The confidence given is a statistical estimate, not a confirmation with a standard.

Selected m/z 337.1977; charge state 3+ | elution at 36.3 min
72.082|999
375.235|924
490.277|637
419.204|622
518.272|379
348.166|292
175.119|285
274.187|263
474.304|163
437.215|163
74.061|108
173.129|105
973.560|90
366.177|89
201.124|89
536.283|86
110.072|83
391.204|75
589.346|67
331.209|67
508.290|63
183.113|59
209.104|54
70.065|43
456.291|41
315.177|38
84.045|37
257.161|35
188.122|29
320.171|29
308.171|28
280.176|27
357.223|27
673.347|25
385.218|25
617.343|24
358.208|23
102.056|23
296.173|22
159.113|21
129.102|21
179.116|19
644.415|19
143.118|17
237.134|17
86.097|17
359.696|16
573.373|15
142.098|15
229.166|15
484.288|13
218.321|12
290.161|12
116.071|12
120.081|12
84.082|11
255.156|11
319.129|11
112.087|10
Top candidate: EVHAVVTVR
Probability: 99%
Mods: none
Chemical formula: C44H76N14O13
Precursor error: -0.4 ppm
Backbone bonds with an ion: 6 of 8
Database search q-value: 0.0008
Species: Homo sapiens
Neutral mass: 1008.571 Da
Residues the ladder does not order: E1-H3
Peak labels:
ion	m/z
y1	175.12
y2	274.19
y3	375.24
y3++	188.12
y4	474.30
y5	573.37
y6	644.42
b3	366.18
b4	437.22
b5	536.28
y2-NH3	257.16
y3-H2O	357.22
y3-NH3	358.21
y3-H2O++	179.12
y4-H2O	456.29
b3-H2O	348.17
b4-H2O	419.20
b5-H2O	518.27
b6-H2O	617.34
b7-H2O++	359.70
a1	102.06
a2	201.12
a5	508.29
int HA	209.10
int VH	237.13
int VHA	308.17
Imm-V	72.08
Imm-T	74.06
Imm-E-H2O	84.05
Imm-H	110.07
Imm-R-NH3	112.09

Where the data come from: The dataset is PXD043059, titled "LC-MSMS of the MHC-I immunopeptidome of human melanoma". This one is from Homo sapiens. Sample details: extract: MHC class I immunoprecipitated peptides. Measurement was carried out with no protease digestion. MS used: orbitrap.